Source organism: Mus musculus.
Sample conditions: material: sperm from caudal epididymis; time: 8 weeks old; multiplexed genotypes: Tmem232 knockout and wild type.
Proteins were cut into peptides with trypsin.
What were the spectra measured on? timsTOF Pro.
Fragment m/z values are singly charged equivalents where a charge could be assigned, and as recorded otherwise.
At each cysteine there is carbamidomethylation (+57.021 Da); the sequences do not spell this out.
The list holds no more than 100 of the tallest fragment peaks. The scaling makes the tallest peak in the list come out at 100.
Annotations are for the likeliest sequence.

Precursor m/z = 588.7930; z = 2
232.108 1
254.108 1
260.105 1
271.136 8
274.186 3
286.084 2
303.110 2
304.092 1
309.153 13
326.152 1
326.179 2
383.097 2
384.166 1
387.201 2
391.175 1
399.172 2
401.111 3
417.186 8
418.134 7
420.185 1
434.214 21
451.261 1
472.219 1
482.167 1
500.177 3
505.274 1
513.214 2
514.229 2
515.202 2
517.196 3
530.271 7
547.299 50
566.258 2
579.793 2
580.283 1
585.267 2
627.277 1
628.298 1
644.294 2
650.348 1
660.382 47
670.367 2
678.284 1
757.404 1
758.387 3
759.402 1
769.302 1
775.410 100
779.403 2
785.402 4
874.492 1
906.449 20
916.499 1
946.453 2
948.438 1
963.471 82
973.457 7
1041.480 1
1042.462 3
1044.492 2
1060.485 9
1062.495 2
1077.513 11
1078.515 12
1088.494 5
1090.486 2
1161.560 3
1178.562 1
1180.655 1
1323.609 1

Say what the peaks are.
274.19 is y2 +VR | 434.21 is y3 +C | 547.30 is y4 +L | 660.38 is y5 +I | 775.41 is y6 +D | 906.45 is y7 +M | 963.47 is y8 +G | 1077.51 is y9 +N | 271.14 is b3 +VNG | 417.19 is y3-NH3 | 530.27 is y4-NH3 | 757.40 is y6-H2O | 758.39 is y6-NH3 | 1060.49 is y9-NH3 | 384.17 is b4-H2O | 500.18 is b5-NH3 | 579.79 is p-H2O²⁺ | 580.28 is p-NH3²⁺ | 232.11 is CV-CO internal | 260.11 is CV internal | 303.11 is NGM internal | 304.09 is GMD internal | 387.20 is ILC internal | 418.13 is NGMD internal | 1078.52 is y9+i

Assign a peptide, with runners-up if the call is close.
{"VNGMDILCVR": "99%"}

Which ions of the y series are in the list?
y2, y3, y4, y5, y6, y7, y8 and y9.